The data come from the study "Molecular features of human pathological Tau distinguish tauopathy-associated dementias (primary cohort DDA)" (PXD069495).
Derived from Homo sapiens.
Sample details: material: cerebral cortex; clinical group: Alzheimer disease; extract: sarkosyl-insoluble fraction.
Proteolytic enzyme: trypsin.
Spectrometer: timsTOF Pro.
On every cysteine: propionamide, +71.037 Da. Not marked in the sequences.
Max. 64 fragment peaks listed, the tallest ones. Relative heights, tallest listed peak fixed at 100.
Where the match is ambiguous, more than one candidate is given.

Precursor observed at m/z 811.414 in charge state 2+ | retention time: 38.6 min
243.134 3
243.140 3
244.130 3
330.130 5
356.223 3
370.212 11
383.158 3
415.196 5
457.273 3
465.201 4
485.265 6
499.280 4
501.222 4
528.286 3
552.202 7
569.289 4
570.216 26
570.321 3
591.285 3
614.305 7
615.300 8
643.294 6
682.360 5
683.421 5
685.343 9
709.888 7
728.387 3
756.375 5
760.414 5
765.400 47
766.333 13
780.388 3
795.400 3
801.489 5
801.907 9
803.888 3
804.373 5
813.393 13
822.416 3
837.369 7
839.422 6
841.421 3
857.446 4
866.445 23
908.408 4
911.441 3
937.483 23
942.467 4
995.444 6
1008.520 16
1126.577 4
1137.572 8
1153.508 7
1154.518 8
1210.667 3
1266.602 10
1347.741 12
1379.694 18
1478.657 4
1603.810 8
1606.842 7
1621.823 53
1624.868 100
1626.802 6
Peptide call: LELEEAATPEGHAVR, probability 99%
Modified residues: none | Molecular formula: C69H112N20O25 | Calculated mass: 1620.8107 Da | Share of listed intensity explained: 42% | Bonds covered: 7 of 14 | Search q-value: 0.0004 | Protein match: Laminin subunit alpha-5 (LAMA5, O15230) | Position in protein: 876-890 | Species: Homo sapiens
Explained peaks:
243.134 → b2
244.130 → AAT internal
330.130 → EEA internal
356.223 → b3
485.265 → b4
501.222 → ELEE internal
569.289 → y11++
591.285 → PEGHAV internal
614.305 → b5
685.343 → b6
728.387 → a7
756.375 → b7
765.400 → y7
839.422 → b8-H2O
866.445 → y8
937.483 → y9
1008.520 → y10
1137.572 → y11
1266.602 → y12
1379.694 → y13
1621.823 → precursor